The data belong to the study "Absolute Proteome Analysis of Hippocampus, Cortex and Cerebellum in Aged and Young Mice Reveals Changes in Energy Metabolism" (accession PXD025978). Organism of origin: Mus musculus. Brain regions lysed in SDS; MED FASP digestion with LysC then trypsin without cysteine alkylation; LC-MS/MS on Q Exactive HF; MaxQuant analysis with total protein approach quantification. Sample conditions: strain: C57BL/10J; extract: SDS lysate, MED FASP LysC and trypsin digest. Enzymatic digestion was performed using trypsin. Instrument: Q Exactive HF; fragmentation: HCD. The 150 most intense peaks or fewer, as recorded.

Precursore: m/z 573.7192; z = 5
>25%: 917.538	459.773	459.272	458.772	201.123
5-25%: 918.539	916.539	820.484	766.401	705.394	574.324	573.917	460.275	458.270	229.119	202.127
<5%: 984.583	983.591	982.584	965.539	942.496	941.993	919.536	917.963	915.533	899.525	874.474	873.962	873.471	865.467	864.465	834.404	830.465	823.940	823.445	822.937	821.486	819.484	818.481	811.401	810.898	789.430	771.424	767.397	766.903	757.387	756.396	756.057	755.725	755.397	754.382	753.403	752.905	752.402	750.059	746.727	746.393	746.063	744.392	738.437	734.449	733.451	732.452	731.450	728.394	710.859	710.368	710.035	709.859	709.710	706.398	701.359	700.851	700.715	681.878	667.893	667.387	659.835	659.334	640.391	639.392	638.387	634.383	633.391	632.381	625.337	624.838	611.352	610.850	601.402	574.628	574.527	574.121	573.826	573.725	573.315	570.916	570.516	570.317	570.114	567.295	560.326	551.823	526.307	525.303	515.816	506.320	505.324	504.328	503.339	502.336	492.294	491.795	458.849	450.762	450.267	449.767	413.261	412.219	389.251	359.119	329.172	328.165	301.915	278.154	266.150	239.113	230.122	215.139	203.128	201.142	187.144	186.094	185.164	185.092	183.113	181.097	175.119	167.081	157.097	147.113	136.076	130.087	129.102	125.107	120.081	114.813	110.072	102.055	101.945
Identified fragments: a_1 = 102.055 | imm H = 110.072 | imm F = 120.081 | y_1 = 175.119 | y_3 = 389.251 | y_8^2 = 491.795 | y_8^2 M+1 = 492.294 | y_4 = 502.336 | y_4 M+1 = 503.339 | y_9^2 = 560.326 | precursor-H2O^5 = 570.114 | precursor-NH3^5 = 570.317 | precursor-NH3^5 M+1 = 570.516 | y_5 = 601.402 | y_10^2 = 610.850 | y_10^2 M+1 = 611.352 | b_12^2 = 659.334 | b_12^2 M+1 = 659.835 | y_11^2 = 667.387 | y_11^2 M+1 = 667.893 | b_13-H2O^2 = 700.851 | b_19^3 = 709.710 | b_13^2 = 709.859 | b_20^3 = 755.397 | b_20^3 M+1 = 755.725 | b_20^3 M+2 = 756.057 | b_20^3 M+3 = 756.396 | b_14-H2O^2 = 757.387 | b_14^2 = 766.401 | b_14^2 M+1 = 766.903 | b_15^2 = 822.937 | b_15^2 M+1 = 823.445 | b_15^2 M+2 = 823.940 | b_16-H2O^2 = 864.465 | b_16^2 = 873.471 | b_17^2 = 941.993 | b_17^2 M+1 = 942.496 | y_8 = 982.584 | y_8 M+1 = 983.591
Plausible peptides:
* ETTREMIARSAATLITHPFHVITLR [0.90]
Elemental formula: C126H210N38O36S | Calculated monoisotopic mass: 2863.5491 Da | Matched intensity: 14% | Bond coverage: 11 of 24 | From protein: Mitochondrial carrier homolog 2 (Mtch2, Q791V5) | Protein positions: 123-147 | Taxon: Mus musculus